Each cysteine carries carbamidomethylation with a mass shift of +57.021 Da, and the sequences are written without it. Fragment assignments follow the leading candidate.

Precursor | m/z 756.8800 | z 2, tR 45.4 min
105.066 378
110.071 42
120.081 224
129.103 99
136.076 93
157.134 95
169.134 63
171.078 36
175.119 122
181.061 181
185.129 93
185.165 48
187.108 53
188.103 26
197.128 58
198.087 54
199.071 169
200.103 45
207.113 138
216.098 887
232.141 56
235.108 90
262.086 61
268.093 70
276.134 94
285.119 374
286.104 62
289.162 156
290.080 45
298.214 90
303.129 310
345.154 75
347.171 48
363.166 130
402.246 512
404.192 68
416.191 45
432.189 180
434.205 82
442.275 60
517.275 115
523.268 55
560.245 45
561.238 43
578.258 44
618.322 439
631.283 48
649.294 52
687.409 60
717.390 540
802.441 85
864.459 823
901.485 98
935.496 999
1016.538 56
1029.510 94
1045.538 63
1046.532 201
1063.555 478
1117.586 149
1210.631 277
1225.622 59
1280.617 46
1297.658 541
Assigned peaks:
| m/z | ion |
|---|---|
| 120.08 | F immonium |
| 175.12 | y1 |
| 188.10 | a2 |
| 198.09 | b2-H2O |
| 199.07 | b2-NH3 |
| 200.10 | internal QA |
| 207.11 | internal SF-CO |
| 216.10 | b2 |
| 232.14 | y2 |
| 235.11 | internal SF |
| 276.13 | internal FQ |
| 285.12 | b3-H2O |
| 286.10 | b3-NH3 |
| 289.16 | y3 |
| 303.13 | b3 |
| 345.15 | internal QSF-H2O |
| 347.17 | internal FQA |
| 363.17 | internal QSF |
| 402.25 | y4 |
| 432.19 | b4-H2O |
| 434.21 | internal SFQA |
| 517.28 | y5 |
| 560.25 | b5-H2O |
| 578.26 | b5 |
| 618.32 | y6 |
| 631.28 | b6-H2O |
| 649.29 | b6 |
| 717.39 | y7 |
| 864.46 | y8 |
| 935.50 | y9 |
| 1045.54 | y10-H2O |
| 1046.53 | y10-NH3 |
| 1063.56 | y10 |
| 1210.63 | y11 |
| 1297.66 | y12 |
Top hit: SQSFQAFVTDLGGR (almost certain)
Modifications: none
Precursor error: +5.7 ppm
Intensity explained: 78%
Neutral mass: 1511.745 Da
Order not fixed by the main ion series: S1-Q2

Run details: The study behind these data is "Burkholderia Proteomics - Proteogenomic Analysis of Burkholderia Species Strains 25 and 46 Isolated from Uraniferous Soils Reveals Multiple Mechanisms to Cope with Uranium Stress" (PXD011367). Organism: Burkholderia sp. H5.7(2011). Sample details: strain: SRS-46; genome: SAMN08567954; material: cells; treatment: untreated (no uranium); dose: 0 µM uranium; time: 1 day; medium: 4 M medium with 0.04% yeast extract. Digestion enzyme: trypsin. The instrument was Q Exactive.